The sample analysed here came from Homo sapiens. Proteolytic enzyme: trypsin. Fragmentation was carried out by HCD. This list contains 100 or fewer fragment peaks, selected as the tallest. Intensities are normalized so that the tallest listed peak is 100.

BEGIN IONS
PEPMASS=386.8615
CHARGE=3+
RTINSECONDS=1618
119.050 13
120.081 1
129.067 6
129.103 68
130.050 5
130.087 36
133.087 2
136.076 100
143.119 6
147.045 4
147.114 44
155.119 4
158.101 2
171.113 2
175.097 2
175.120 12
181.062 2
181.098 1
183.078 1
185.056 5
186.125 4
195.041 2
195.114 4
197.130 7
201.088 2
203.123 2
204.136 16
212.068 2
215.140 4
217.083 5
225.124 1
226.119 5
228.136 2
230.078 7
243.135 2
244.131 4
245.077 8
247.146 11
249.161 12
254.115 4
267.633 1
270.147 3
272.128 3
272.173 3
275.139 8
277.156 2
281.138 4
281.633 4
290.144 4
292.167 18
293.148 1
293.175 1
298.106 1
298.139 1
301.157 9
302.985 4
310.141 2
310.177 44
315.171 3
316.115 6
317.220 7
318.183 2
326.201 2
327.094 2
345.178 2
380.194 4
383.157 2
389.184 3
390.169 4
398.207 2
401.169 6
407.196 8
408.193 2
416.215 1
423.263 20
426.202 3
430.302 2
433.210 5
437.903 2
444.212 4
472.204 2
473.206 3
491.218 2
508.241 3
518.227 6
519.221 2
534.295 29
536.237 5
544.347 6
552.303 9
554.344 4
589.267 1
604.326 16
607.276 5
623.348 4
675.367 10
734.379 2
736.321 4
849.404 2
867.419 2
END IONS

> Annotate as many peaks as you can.
129.103 [y1-H2O] | 130.087 [y1-NH3] | 136.076 [immonium Y] | 147.114 [y1] | 183.078 [int EA-H2O] | 201.088 [int EA] | 215.140 [int Q(deam)L-CO] | 217.083 [int DE-CO] | 243.135 [int Q(deam)L] | 244.131 [int KD] | 245.077 [int DE] | 249.161 [int LY-CO] | 275.139 [b2-NH3] | 277.156 [int LY] | 292.167 [b2] | 293.148 [y2-NH3] | 298.106 [int DEA-H2O] | 310.177 [y2] | 316.115 [int DEA] | 389.184 [b3-H2O] | 390.169 [b3-NH3] | 407.196 [b3] | 423.263 [y3] | 444.212 [int KDEA] | 508.241 [a4] | 518.227 [b4-H2O] | 534.295 [y4-H2O] | 536.237 [b4] | 552.303 [y4] | 589.267 [b5-H2O] | 607.276 [b5] | 623.348 [y5] | 734.379 [y6-H2O] | 736.321 [b6] | 849.404 [b7] | 867.419 [y7]

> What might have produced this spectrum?
#1 YKDEAQ(deam)LYK, probability 99%

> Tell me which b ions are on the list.
b2, b3, b4, b5, b6 and b7.

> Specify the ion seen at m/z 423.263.
The ion observed at m/z 423.263 is y3. It represents the last 3 residues (LYK), charge 1+.

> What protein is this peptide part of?
Exocyst complex component 3 (EXOC3, O60645), residues 465 to 473.